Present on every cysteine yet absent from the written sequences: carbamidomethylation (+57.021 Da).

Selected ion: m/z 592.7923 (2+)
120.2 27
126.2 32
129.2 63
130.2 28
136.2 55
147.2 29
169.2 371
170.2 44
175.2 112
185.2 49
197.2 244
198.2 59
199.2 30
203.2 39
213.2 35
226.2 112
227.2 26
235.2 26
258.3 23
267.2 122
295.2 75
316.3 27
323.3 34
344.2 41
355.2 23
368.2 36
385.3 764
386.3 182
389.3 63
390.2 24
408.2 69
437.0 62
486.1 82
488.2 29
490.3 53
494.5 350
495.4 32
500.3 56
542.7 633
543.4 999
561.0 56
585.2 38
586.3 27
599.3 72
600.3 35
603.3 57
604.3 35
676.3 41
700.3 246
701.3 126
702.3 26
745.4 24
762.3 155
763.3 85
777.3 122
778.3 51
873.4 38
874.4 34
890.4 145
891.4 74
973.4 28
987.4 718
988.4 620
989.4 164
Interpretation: M[Oxidation]FITWTNQK (90%)
Precursor error: +0.4 ppm
Matched intensity: 11%
Bond coverage: 5 of 8
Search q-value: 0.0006
Source protein: Integrator complex subunit 11 (IntS11, Q9VAH9)
Species: Drosophila melanogaster
Matched peaks: 147.2 -> y1 +K, 389.3 -> y3 +NQ, 490.3 -> y4 +T, 777.3 -> y6 +TW, 890.4 -> y7 +I, 295.2 -> b2 +M[Oxidation]F, 408.2 -> b3 +I, 129.2 -> y1-H2O, 258.3 -> y2-NH3, 873.4 -> y7-NH3, 267.2 -> a2, 891.4 -> y7 M+1

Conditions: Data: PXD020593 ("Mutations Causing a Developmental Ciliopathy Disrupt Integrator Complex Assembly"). Organisms in this study: Drosophila melanogaster and Homo sapiens. Protease: trypsin. Instrument: Orbitrap Fusion. MS2 resolution: low (0.5 m/z tolerance).